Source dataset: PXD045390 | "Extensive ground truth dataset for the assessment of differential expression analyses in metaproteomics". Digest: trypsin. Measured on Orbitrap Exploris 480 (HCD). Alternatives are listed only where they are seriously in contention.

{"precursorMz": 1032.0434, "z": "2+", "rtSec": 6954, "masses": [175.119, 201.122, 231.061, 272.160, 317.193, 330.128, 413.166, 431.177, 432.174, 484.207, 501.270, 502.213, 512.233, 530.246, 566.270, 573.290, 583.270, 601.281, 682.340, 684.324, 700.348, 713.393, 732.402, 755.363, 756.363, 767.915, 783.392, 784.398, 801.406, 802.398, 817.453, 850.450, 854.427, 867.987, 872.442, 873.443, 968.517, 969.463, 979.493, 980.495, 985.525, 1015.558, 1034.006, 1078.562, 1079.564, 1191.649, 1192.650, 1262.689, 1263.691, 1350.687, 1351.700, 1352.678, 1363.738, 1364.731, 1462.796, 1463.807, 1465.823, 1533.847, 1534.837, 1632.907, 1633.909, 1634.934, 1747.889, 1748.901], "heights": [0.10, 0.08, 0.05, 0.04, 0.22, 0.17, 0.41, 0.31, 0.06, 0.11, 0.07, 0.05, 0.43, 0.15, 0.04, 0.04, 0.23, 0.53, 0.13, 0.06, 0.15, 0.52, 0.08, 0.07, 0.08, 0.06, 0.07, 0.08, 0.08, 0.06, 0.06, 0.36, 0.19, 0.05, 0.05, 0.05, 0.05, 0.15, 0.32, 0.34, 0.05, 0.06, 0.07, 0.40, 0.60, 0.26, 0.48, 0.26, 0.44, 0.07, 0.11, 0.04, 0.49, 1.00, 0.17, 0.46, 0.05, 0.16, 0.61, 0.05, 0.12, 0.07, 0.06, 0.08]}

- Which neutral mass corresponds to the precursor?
  The expression (m/z − 1.00728) × 2 evaluates to 2062.072 Da.

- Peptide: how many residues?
  Number of residues: 20.

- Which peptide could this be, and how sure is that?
  DDVTVAVTAIVEHPALDAAR
Conf.: 0.99

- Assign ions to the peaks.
  175.119 [y1], 201.122 [internal VT], 231.061 [b2], 272.160 [internal TVA], 317.193 [y3], 330.128 [b3], 413.166 [b4-H2O], 431.177 [b4], 512.233 [b5-H2O], 530.246 [b5], 573.290 [a6], 583.270 [b6-H2O], 601.281 [b6], 682.340 [b7-H2O], 700.348 [b7], 713.393 [y7], 783.392 [b8-H2O], 801.406 [b8], 850.450 [y8], 854.427 [b9-H2O], 872.442 [b9], 873.443 [b9 13C], 979.493 [y9], 980.495 [y9 13C], 985.525 [b10], 1078.562 [y10], 1191.649 [y11], 1262.689 [y12], 1350.687 [b13], 1351.700 [b13 13C], 1363.738 [y13], 1462.796 [y14], 1533.847 [y15], 1632.907 [y16]

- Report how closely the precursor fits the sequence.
  The calculated value is m/z 1032.0420, and the resulting error is +1.3 ppm.